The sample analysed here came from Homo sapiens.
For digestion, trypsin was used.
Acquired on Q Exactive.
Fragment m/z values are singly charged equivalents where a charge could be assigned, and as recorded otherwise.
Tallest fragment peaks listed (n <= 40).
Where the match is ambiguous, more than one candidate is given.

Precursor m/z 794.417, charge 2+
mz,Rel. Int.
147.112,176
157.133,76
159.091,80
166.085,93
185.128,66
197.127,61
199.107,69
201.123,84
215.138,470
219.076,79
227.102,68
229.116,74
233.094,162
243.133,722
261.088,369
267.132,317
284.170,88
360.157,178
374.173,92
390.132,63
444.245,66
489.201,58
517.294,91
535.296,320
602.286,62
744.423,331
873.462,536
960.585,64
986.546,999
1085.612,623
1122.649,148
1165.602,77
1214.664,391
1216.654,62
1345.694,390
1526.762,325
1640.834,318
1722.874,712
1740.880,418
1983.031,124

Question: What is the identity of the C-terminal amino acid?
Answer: K = lysine.

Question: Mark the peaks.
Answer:
y1 +K: 147.112
y4 +QEL: 517.294
y6 +NL: 744.423
y7 +E: 873.462
y8 +L: 986.546
y9 +V: 1085.612
y10 +E: 1214.664
y11 +M: 1345.694
b2 +LE: 243.133
b3 +M: 374.173
b5 +EV: 602.286
a2: 215.138
int EV-CO: 201.123
int EV: 229.116
int EM-CO: 233.094
int EM: 261.088
int MEV: 360.157
int EME: 390.132
int EMEV: 489.201

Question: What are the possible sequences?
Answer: LEMEVLENLQELK
Match confidence: 99%

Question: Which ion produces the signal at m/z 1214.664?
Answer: The ion y10 gives the peak at m/z 1214.664; it corresponds to the last 10 residues (EVLENLQELK), charge 1+.

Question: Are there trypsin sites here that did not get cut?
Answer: Zero missed sites.

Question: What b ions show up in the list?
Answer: b2, b3 and b5.

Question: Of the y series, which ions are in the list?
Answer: y1, y4, y6, y7, y8, y9, y10 and y11.